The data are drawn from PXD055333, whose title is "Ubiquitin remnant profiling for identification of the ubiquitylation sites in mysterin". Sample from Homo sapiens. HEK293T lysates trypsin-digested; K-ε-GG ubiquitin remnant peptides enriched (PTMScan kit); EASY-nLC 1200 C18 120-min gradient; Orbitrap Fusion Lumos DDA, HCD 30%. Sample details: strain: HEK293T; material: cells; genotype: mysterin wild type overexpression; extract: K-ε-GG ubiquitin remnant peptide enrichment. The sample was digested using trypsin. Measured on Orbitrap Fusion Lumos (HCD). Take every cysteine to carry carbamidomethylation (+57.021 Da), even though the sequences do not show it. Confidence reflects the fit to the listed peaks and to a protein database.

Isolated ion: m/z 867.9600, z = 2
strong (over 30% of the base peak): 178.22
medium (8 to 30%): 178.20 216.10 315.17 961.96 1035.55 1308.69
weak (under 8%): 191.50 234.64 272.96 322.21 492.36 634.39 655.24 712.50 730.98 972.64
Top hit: SQVISNAK(gg)NTVQGFK (0.55); else SQVISNAKNTVQGFK(gg) (0.05)
Same sequence; the site is what is uncertain.
Observed mass: 1733.905 Da
Fragment ions under the best match:
b2	216.10
b3	315.17
y8	1035.55